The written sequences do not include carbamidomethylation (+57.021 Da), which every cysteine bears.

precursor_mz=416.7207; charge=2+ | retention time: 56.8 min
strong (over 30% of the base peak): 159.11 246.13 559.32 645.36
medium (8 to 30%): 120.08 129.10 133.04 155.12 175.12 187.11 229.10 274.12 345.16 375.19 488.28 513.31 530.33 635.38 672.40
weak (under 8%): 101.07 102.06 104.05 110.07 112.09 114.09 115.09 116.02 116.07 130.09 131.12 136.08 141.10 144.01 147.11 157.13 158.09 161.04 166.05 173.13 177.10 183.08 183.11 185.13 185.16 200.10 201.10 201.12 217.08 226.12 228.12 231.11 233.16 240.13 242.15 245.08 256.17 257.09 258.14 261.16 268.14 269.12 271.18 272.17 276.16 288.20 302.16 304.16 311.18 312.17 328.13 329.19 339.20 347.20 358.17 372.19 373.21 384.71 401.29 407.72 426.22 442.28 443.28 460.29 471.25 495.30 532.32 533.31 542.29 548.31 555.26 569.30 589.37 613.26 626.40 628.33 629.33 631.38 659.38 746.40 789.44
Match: CLAINNK (confidence 99%)
PTMs: only the fixed ones | Molecular formula: C34H61N11O11S | Calculated monoisotopic mass: 831.4273 Da | Share of listed intensity explained: 44% | Bond coverage: 4 of 6 | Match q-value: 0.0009 | Order not shown by the fragments: I4-N6
Peak identities: y1 = 147.11 | y4 = 488.28 | y5 = 559.32 | y6 = 672.40 | b2 = 274.12 | b3 = 345.16 | y1-H2O = 129.10 | y1-NH3 = 130.09 | y3-NH3 = 358.17 | y4-NH3 = 471.25 | y5-NH3 = 542.29 | b5-NH3 = 555.26 | a1 = 133.04 | a2 = 246.13 | prec-H2O²⁺ = 407.72 | int(LA-CO) = 157.13 | int(LA) = 185.13

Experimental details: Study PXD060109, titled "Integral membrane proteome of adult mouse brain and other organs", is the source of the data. The sample derives from Mus musculus. Conditions of this sample: genotype: wild type; material: skeletal muscle; extract: integral membrane fraction (carbonate-extracted); time: adult. Proteolytic enzyme: trypsin.